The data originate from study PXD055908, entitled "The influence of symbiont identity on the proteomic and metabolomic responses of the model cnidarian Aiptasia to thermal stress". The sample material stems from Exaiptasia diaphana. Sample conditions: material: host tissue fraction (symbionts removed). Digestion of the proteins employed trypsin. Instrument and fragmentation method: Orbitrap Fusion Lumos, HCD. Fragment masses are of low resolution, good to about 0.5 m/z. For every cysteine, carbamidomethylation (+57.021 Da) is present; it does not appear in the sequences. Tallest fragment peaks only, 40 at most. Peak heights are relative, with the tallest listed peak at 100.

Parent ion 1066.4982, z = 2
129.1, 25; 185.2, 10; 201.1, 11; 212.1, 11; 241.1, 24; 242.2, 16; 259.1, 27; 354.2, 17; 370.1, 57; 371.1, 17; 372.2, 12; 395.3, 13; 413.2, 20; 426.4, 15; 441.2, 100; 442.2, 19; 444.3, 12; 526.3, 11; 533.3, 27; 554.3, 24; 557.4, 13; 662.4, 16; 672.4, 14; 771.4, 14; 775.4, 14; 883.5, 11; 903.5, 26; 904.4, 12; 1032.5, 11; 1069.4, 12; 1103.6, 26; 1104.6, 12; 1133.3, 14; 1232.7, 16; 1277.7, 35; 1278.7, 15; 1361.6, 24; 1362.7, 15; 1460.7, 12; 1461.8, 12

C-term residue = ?
Lysine, i.e. K.

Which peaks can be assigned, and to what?
533.3 (y5), 662.4 (y6), 775.4 (y7), 903.5 (y9), 1032.5 (y10), 1103.6 (y11), 1232.7 (y12), 1361.6 (y13), 1460.7 (y14), 259.1 (b2), 372.2 (b3), 672.4 (b6), 771.4 (b7), 129.1 (y1-H2O), 444.3 (y4-H2O), 241.1 (b2-H2O), 354.2 (b3-H2O), 883.5 (b8-NH3), 904.4 (y9 iso1), 1104.6 (y11 iso1), 1362.7 (y13 iso1), 1461.8 (y14 iso1)

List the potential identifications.
EELQTAVEEAEGALEAEEGK
Assignment confidence: high